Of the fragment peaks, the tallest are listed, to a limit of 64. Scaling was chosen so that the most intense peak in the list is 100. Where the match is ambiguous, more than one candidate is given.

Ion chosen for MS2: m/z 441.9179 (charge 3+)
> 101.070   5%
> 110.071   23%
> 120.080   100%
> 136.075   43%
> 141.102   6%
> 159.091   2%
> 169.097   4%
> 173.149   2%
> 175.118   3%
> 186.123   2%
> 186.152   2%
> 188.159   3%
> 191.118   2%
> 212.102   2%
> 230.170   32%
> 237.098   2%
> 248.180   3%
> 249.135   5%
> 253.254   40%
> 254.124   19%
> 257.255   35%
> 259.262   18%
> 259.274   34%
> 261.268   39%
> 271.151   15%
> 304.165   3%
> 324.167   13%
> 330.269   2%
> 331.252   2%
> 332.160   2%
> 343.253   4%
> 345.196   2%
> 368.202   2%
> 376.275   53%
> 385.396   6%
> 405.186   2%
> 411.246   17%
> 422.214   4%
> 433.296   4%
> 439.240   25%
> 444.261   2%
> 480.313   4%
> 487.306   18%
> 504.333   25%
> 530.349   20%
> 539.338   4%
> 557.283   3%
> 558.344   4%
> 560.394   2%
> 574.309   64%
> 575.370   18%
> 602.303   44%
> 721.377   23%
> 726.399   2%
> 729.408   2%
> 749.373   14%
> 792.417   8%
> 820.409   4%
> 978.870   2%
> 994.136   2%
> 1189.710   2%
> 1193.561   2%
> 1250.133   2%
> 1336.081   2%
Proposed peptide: NRPAYFAQK(tmt) - confident
PTMs: a TMT 6/10/11-plex tag on K9 | Molecular formula: C58[13C]4H95N16[15N]O15 | Precursor error: +1.6 ppm | Share of listed intensity explained: 64% | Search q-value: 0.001 | Protein: Annexin (MGAL_10B077544, A0A8B6CAA6) | Residues: 413-421 | Protein's organism: Mytilus galloprovincialis | Observed mass: 1322.732 Da | Residues the ladder does not order: N1-R2
Peak annotations:
* 376.275 = y1
* 504.333 = y2
* 575.370 = y3
* 271.151 = b2
* 368.202 = b3
* 439.240 = b4
* 602.303 = b5
* 749.373 = b6
* 820.409 = b7
* 487.306 = y2-17
* 558.344 = y3-17
* 254.124 = b2-17
* 422.214 = b4-17
* 411.246 = a4
* 574.309 = a5
* 721.377 = a6
* 792.417 = a7
* 141.102 = PA-28 internal
* 169.097 = PA internal
* 332.160 = PAY internal
* 101.070 = immonium Q
* 120.080 = immonium F
* 136.075 = immonium Y
* 230.170 = whole tag

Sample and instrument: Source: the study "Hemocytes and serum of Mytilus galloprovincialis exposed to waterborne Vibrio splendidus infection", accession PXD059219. The specimen is from Mytilus galloprovincialis. Sample details: run type: fraction series; material: hemocytes; tmt mix: 5 control and 5 Vibrio splendidus infected pools; fraction: high pH fraction 4. Digestion enzyme: trypsin. The peptides were measured on LTQ Orbitrap Elite.